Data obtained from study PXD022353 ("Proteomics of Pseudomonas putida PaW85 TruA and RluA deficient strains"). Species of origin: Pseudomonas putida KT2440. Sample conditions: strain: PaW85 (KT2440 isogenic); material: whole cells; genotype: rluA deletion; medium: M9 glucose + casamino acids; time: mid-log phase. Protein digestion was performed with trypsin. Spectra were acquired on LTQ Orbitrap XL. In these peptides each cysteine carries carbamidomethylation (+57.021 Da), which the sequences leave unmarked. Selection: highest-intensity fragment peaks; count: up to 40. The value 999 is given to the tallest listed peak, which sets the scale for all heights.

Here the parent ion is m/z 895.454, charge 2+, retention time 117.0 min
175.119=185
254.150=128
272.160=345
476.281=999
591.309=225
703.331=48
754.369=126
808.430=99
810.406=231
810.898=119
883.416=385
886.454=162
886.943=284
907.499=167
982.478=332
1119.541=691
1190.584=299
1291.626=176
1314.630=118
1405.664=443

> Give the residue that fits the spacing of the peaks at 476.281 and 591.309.
Here the gap is 115.028, a match for asparagine (N) with deamidation with its residue mass of 115.027.

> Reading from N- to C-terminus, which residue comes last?
Arginine (R)

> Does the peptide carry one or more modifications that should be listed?
Yes (deamidation on N12).

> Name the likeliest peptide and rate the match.
GITINTAHVEYN[+0.9840]STIR - 99%

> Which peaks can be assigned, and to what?
175.12 → y1+
254.15 → b3-H2O+
272.16 → b3+
476.28 → y4+
591.31 → y5+
703.33 → y12++
754.37 → y6+
808.43 → b8+
810.41 → y14++
883.42 → y7+
886.45 → prec-H2O++
886.94 → prec-NH3++
907.50 → b9+
982.48 → y8+
1119.54 → y9+
1190.58 → y10+
1291.63 → y11+
1314.63 → b12+
1405.66 → y12+

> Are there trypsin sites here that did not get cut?
There are none.

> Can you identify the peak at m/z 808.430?
For m/z 808.430, the assignment is b8+: the first 8 residues (GITINTAH), charge 1+.

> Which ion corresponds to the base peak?
m/z 476.281 is labelled y4+, which refers to the last 4 residues (STIR), charge 1+.